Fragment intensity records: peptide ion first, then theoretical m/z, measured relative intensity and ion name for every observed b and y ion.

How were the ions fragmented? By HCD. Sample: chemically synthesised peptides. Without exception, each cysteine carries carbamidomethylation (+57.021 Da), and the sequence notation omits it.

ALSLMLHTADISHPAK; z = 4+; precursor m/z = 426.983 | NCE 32
147.113 226 y1+
158.105 11 y3++
185.128 319 b2+
218.150 145 y2+
226.634 26 y4++
270.150 33 y5++
272.160 40 b3+
315.203 999 y3+
326.692 34 y6++
359.521 54 y10+++
384.206 20 y7++
397.216 21 y11+++
419.725 13 y8++
440.896 40 y12+++
452.262 83 y4+
470.248 31 y9++
478.590 48 y13+++
507.601 13 y14+++
538.778 561 y10++
539.294 442 y5+
595.320 127 y11++
652.378 174 y6+
660.840 333 y12++
717.382 55 y13++
760.898 29 y14++
767.405 170 y7+
838.442 230 y8+
939.489 414 y9+
1076.548 89 y10+
1189.632 13 y11+

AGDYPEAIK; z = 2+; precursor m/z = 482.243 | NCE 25
129.066 250 b2+
147.113 86 y1+
244.093 421 b3+
260.197 32 y2+
279.168 29 y5++
331.234 57 y3+
360.700 69 y6++
407.156 60 b4+
418.213 18 y7++
446.724 24 y8++
460.277 35 y4+
504.209 6 b5+
557.329 999 y5+
633.251 11 b6+
704.289 11 b7+
720.393 318 y6+
817.373 18 b8+
835.420 342 y7+
892.441 283 y8+

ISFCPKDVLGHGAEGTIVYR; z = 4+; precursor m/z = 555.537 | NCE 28
175.119 32 y1+
201.123 77 b2+
275.671 7 y4++
338.182 70 y2+
437.251 136 y3+
437.889 5 b12+++
483.256 5 y9++
550.335 39 y4+
551.786 56 y10++
557.272 36 b16+++
580.296 23 y11++
624.653 106 y17+++
627.819 6 b11++
636.838 16 y12++
656.329 15 b12++
673.675 290 y18+++
686.373 20 y13++
691.848 7 b13++
702.686 999 y19+++
708.404 66 y6+
733.370 5 b6+
743.886 28 y14++
756.369 8 b14++
784.880 52 b15++
807.934 12 y15++
835.404 50 b16++
837.446 54 y7+
856.460 248 y16++
891.946 7 b17++
908.484 33 y8+
936.475 35 y17++
947.466 8 b8+
965.505 99 y9+
1159.585 7 y11+

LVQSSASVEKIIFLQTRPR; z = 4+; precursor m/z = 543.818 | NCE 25
213.160 612 b2+
341.218 155 b3+
459.269 64 y7++
515.282 29 b5+
529.651 38 y13+++
553.330 60 y14+++
572.353 37 y9++
582.340 128 y15+++
611.351 816 y16+++
654.037 999 y17+++
657.379 35 y5+
687.060 226 y18+++
750.456 45 y12++
793.972 73 y13++
829.491 54 y14++
872.996 126 b16++
873.007 126 y15++
916.523 115 y16++
917.532 66 y7+

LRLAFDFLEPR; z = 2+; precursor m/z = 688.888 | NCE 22
175.119 41 y1+
270.192 42 b2+
272.172 999 y2+
401.214 15 y3+
632.346 19 y10++
661.367 524 y5+
716.409 556 b6+
1105.604 534 b9+
1107.583 37 y9+

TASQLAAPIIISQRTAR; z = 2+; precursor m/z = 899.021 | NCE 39
173.092 999 b2+
175.119 622 y1+
246.156 102 y2+
260.124 185 b3+
347.204 162 y3+
388.183 397 b4+
472.785 54 y8++
501.267 266 b5+
503.305 57 y4+
572.304 125 b6+
577.854 547 y10++
613.372 236 y11++
631.363 43 y5+
643.341 40 b7+
648.891 127 y12++
705.433 76 y13++
718.395 92 y6+
769.462 57 y14++
812.978 145 y15++
831.480 107 y7+
848.497 41 y16++
944.564 78 y8+
1154.700 648 y10+
1225.738 218 y11+
1296.775 217 y12+
1409.859 78 y13+
1551.885 31 b15+